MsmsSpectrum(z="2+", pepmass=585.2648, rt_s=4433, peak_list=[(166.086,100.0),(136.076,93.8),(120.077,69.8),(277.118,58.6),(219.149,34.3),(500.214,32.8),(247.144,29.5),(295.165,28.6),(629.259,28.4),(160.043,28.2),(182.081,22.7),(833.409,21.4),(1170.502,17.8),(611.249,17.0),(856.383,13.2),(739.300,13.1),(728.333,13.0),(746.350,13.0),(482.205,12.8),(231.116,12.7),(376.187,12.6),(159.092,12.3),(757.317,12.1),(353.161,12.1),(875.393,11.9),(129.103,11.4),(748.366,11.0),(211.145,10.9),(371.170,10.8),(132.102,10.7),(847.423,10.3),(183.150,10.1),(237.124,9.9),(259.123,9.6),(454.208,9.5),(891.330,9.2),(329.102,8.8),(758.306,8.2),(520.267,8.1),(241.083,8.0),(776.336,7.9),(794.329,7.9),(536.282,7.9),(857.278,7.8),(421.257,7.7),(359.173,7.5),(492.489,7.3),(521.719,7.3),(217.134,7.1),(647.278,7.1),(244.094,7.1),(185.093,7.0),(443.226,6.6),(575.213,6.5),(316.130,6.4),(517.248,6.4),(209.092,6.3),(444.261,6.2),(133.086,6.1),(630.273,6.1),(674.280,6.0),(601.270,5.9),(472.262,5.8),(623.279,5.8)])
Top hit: VFEPSWEEF
Match probability: 0.99
Other candidates: n/a
Modified residues: none; Elemental formula: C57H72N10O17; Calculated monoisotopic mass: 1168.5077 Da; Precursor mass error: +6.3 ppm; Cleavages seen: 5 of 8; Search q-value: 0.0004; Neutral mass: 1168.515 Da; Order taken from the database: V1-F2, P4-W6
Peak identities:
Imm-W: 159.09
y1+: 166.09
a2+: 219.15
b2+: 247.14
y2-H2O+: 277.12
int(PSW-H2O): 353.16
int(PSW): 371.17
b3+: 376.19
int(EPSW): 500.21
int(PSWEE): 629.26
b6-H2O+: 728.33
b6+: 746.35
y6+: 794.33
b7+: 875.39

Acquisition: Material from Homo sapiens was analysed. Experimental condition: strain: C1R.B*35:01; material: B-lymphoblastoid cells; genotype: transfected with HLA-B*35:01; treatment: uninfected; extract: HLA class I peptides immunopurified with W6/32 antibody; fraction: pool 2. Peptides analyzed as is, no protease digest. Acquisition instrument: Q Exactive.